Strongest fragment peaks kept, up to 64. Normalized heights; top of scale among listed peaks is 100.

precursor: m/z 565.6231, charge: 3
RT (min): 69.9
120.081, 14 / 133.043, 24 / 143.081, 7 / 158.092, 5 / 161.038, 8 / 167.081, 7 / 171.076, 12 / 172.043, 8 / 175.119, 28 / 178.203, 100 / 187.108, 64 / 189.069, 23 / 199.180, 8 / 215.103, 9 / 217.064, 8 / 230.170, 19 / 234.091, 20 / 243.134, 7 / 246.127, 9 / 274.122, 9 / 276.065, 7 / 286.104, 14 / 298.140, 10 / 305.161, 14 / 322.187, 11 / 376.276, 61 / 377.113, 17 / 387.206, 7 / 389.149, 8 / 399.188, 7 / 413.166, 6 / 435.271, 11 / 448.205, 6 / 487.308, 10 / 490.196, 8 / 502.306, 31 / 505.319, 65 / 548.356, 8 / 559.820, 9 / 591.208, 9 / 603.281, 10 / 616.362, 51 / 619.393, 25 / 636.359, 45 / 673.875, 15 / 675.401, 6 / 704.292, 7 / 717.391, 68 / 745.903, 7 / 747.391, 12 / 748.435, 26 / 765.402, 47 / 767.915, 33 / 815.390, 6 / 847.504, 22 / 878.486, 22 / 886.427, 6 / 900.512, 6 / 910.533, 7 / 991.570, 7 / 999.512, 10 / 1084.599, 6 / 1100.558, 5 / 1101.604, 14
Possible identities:
- DVTDC(cam)LLIEMEK(tmt) [firm]
Modifications: carbamidomethylation on C5 and a TMT 6/10/11-plex tag on K12 | Elemental formula: C69[13C]4H124N15[15N]O25S2 | Calculated monoisotopic mass: 1693.8469 Da | Precursor error: +0.3 ppm | Backbone bonds with an ion: 8 of 11 | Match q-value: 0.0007 | Protein: Cytochrome P450 2E1 (Cyp2e1, Q05421) | Species: Mus musculus | Order taken from the database: D1-V2, T3-C5
Interpreted peaks:
m/z 505.319: y2
m/z 187.108: a2
m/z 376.276: y1
m/z 765.402: y4
m/z 636.359: y3
m/z 133.043: Imm-C(cam)
m/z 878.486: y5
m/z 230.170: tag ion
m/z 377.113: internal-TDC(cam)
m/z 747.391: y4-H2O
m/z 487.308: y2-H2O
m/z 298.140: b3-H2O
m/z 215.103: b2
m/z 591.208: b5
m/z 389.149: internal-DC(cam)L
m/z 490.196: internal-TDC(cam)L
m/z 991.570: y6
m/z 387.206: internal-C(cam)LL
m/z 704.292: b6
m/z 413.166: b4-H2O

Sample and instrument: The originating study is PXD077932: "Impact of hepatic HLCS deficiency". Species of origin: Mus musculus. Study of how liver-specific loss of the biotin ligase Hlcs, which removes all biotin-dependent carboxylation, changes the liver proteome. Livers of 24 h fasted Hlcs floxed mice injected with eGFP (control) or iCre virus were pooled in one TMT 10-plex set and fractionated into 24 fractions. Experimental condition: run type: fraction series; material: liver; genotype: Hlcs floxed; time: 24 h fasted; tmt mix: eGFP-injected control and iCre-injected Hlcs liver knockout; fraction: 20. For digestion, trypsin was used. The instrument in this experiment was Orbitrap Fusion Lumos; ions were fragmented by HCD.